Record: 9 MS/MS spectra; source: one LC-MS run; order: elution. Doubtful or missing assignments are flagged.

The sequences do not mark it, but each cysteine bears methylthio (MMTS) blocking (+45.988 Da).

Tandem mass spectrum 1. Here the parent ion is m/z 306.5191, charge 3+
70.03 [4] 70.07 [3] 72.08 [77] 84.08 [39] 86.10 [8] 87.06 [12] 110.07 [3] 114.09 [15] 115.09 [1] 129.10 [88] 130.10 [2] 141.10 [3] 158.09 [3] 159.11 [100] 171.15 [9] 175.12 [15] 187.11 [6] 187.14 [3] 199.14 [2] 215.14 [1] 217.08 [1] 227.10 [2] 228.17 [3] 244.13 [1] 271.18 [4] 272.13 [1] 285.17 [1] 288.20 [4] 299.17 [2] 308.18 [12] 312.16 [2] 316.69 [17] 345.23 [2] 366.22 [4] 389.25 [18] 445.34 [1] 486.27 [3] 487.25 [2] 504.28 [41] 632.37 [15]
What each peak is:
175.12  y1
288.20  y2
389.25  y3
504.28  y4
632.37  y5
316.69  y5++
366.22  y6++
187.11  b2
158.09  y1-NH3
271.18  y2-NH3
486.27  y4-H2O
487.25  y4-NH3
244.13  y4-NH3++
308.18  y5-NH3++
159.11  a2
171.15  int. VV-CO
187.14  int. TL-CO
199.14  int. VV
215.14  int. TL
217.08  int. DT
228.17  int. VK
72.08  imm(V)
84.08  imm(K-NH3)
86.10  imm(L/I)
Interpretation: SVVKDTLR
ID confidence: 0.99

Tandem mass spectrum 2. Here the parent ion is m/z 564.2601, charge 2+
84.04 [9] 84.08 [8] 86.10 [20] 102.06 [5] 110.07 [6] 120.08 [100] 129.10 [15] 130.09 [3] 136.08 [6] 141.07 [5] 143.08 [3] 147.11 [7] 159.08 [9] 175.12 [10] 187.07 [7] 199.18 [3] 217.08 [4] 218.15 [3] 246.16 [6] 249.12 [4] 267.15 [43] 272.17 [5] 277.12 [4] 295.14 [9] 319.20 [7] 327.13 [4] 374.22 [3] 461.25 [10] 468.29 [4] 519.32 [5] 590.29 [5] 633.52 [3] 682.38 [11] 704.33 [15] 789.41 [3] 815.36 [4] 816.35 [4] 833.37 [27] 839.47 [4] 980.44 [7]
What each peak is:
175.12  y1
246.16  y2
374.22  y3
461.25  y4
590.29  y5
704.33  y6
833.37  y7
980.44  y8
295.14  b2
815.36  y7-H2O
816.35  y7-NH3
267.15  a2
217.08  int. ES
249.12  int. FE-CO
277.12  int. FE
84.04  imm(E-H2O)
102.06  imm(E)
120.08  imm(F)
Interpretation: FFENESQAR
ID confidence: 0.99

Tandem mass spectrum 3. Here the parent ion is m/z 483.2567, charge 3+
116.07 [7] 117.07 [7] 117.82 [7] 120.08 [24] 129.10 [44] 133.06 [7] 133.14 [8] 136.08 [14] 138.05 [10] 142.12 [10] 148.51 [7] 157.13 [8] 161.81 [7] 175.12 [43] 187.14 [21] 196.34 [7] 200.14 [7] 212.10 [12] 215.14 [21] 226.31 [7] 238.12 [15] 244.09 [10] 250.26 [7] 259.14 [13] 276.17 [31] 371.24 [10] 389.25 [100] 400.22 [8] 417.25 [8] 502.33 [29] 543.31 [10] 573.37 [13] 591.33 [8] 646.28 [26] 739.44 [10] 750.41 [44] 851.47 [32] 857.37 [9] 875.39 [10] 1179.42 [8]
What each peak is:
175.12  y1
276.17  y2
389.25  y3
502.33  y4
573.37  y5
875.39  b8
259.14  y2-NH3
371.24  y3-H2O
646.28  b6-H2O
857.37  b8-H2O
187.14  int. LT-CO
212.10  int. PN
215.14  int. LT
120.08  imm(F)
Interpretation: ESFKGDPNAILTR
ID confidence: 0.90

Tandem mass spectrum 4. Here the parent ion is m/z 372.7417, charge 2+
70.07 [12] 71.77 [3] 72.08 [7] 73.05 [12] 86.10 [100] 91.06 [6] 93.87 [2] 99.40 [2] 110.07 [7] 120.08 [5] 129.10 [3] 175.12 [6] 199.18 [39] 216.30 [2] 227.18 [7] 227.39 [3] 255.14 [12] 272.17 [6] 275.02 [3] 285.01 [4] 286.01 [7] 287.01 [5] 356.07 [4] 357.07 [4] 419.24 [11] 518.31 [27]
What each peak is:
175.12  y1
518.31  y5
227.18  b2
199.18  a2
86.10  imm(L/I)
Interpretation: LLGSKAR
ID confidence: 0.65

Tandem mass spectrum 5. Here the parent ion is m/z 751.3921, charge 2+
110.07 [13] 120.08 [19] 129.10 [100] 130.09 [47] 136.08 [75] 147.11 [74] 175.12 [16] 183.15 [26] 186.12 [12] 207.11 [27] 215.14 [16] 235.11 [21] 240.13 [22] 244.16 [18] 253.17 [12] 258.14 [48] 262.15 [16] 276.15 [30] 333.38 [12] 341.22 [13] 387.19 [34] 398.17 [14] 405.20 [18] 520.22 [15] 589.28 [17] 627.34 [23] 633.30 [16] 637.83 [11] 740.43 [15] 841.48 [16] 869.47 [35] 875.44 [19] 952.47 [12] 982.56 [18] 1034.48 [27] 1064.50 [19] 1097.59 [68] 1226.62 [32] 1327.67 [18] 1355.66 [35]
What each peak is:
147.11  y1
276.15  y2
405.20  y3
520.22  y4
633.30  y5
875.44  y7
627.34  b5
740.43  b6
869.47  b7
982.56  b8
1097.59  b9
1226.62  b10
1355.66  b11
129.10  y1-H2O
130.09  y1-NH3
258.14  y2-H2O
387.19  y3-H2O
253.17  b2-NH3
1327.67  a11
Interpretation: LRDLELELDEEK
ID confidence: 0.99

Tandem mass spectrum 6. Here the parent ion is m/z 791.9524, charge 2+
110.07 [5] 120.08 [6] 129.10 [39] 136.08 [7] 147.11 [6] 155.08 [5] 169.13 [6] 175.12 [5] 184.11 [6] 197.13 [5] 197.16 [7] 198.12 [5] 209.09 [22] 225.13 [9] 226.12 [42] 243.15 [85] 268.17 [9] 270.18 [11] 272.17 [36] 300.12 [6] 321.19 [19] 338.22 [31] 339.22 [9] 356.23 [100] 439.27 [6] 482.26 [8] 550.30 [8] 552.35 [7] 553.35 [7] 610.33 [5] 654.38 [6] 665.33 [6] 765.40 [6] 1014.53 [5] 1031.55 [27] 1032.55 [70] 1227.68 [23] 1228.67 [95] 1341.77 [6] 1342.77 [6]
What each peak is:
147.11  y1
550.30  y4
665.33  y5
1031.55  y9
1227.68  y11
243.15  b2
356.23  b3
552.35  b5
129.10  y1-H2O
1014.53  y9-NH3
225.13  b2-H2O
226.12  b2-NH3
338.22  b3-H2O
155.08  int. PG
169.13  int. PV-CO
197.13  int. PV
268.17  int. PGL
270.18  int. GLV
482.26  int. PGLVD
120.08  imm(F)
Interpretation: NKIPVPGLVDQFQK
ID confidence: 0.90

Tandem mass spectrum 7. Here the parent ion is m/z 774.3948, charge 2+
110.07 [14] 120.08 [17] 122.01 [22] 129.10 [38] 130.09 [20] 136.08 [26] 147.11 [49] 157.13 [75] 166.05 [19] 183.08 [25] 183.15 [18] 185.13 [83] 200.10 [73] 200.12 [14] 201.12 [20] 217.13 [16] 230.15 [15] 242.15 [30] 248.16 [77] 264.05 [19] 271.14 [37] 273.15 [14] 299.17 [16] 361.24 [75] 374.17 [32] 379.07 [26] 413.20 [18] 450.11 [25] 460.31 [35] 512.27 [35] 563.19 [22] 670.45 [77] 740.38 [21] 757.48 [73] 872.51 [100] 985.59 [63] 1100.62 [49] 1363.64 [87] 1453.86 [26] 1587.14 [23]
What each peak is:
147.11  y1
248.16  y2
361.24  y3
460.31  y4
670.45  y6
757.48  y7
872.51  y8
985.59  y9
1100.62  y10
1363.64  y13
185.13  b2
242.15  b3
299.17  b4
563.19  b6
129.10  y1-H2O
130.09  y1-NH3
230.15  y2-H2O
157.13  a2
264.05  int. GGC
379.07  int. GGCD
Interpretation: IAGGCDLDSPIVITK
ID confidence: 0.99

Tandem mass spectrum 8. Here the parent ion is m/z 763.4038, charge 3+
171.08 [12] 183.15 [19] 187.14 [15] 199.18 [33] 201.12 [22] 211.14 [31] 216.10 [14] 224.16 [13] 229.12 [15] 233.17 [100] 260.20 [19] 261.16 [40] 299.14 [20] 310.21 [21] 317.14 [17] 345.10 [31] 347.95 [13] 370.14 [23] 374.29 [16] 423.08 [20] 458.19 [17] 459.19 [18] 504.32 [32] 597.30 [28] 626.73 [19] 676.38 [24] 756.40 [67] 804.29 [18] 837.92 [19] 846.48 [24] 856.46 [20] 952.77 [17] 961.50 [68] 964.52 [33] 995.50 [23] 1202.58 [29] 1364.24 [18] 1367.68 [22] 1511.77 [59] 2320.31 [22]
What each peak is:
1202.58  y10
1511.77  y13
756.40  y13++
856.46  y15++
261.16  b2
233.17  a2
299.14  int. STQ-H2O
310.21  int. PLV
317.14  int. STQ
Interpretation: FLSTQSLPLVVEFNHETAQK
ID confidence: 0.60

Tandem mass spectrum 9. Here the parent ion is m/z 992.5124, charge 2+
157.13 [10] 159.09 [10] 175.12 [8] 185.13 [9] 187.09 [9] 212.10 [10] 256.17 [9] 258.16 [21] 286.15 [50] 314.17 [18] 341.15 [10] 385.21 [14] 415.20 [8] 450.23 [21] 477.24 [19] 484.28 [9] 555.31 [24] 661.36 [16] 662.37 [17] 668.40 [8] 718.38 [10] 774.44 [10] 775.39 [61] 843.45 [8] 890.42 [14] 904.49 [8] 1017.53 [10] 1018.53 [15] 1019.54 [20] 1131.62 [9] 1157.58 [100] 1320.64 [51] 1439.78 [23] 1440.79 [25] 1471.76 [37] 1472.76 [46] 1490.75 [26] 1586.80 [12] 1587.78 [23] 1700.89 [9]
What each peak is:
175.12  y1
477.24  y4
661.36  y6
774.44  y7
1017.53  y9
286.15  b2
1490.75  b13-NH3
258.16  a2
314.17  int. EIA
341.15  int. PNE
415.20  int. WLD
159.09  imm(W)
Interpretation: VWLDPNEINEIAITNSR
ID confidence: 0.90

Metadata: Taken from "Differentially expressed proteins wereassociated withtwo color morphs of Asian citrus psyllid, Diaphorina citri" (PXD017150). The analysed material came from Diaphorina citri. Enzyme: trypsin. Run on Q Exactive.